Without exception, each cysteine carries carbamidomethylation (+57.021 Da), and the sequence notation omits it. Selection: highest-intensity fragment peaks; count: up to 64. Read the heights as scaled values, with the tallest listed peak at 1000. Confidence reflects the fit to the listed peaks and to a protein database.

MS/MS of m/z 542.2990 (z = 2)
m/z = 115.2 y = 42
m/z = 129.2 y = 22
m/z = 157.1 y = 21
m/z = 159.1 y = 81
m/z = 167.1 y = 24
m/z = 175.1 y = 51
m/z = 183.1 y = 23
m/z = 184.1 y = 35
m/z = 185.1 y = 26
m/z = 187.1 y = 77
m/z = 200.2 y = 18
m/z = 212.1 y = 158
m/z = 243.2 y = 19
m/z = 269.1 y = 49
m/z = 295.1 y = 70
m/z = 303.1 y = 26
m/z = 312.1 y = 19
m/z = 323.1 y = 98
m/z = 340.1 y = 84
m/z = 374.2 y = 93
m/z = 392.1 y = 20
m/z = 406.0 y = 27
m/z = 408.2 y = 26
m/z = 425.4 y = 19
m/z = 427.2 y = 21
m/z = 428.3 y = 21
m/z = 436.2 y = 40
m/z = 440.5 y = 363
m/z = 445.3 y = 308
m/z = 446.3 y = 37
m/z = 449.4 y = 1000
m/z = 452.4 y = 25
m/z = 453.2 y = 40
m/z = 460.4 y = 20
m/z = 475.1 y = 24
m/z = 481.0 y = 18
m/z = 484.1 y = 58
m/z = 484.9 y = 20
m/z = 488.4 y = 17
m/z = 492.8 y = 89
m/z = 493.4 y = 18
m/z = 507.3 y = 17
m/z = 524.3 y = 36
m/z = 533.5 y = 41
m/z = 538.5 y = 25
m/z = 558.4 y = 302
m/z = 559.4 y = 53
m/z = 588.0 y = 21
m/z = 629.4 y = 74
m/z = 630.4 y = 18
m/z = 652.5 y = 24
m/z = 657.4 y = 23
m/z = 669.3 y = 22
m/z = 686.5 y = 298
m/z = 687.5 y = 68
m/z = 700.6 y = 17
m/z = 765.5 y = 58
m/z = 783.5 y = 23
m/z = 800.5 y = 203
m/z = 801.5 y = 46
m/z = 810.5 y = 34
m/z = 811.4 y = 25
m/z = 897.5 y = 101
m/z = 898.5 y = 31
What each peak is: 175.1 -> y1; 303.1 -> y2; 374.2 -> y3; 445.3 -> y4; 558.4 -> y5; 629.4 -> y6; 686.5 -> y7; 800.5 -> y8; 897.5 -> y9; 449.4 -> y9^2; 492.8 -> y10^2; 187.1 -> b2; 157.1 -> y1-H2O; 669.3 -> y7-NH3; 783.5 -> y8-NH3; 159.1 -> a2; 446.3 -> y4 M+1; 559.4 -> y5 M+1; 630.4 -> y6 M+1; 687.5 -> y7 M+1; 801.5 -> y8 M+1; 898.5 -> y9 M+1
Candidate: VSPNGAIAAQR
Conf.: confident
Could also be: none
Elemental formula: C45H78N16O15
Calculated monoisotopic mass: 1082.5833 Da
Precursor mass error: +0.2 ppm
Cleavages seen: 10 of 10
Protein's organism: Methylorubrum extorquens
Order not shown by the fragments: none

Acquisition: Source species: Methylorubrum extorquens PA1. Sample conditions: strain: PA1; material: bacterial cells. Digestion of the proteins employed trypsin. The instrument in this experiment was Orbitrap Fusion; ions were fragmented by HCD. The fragment scans are low resolution (about ±0.5 m/z).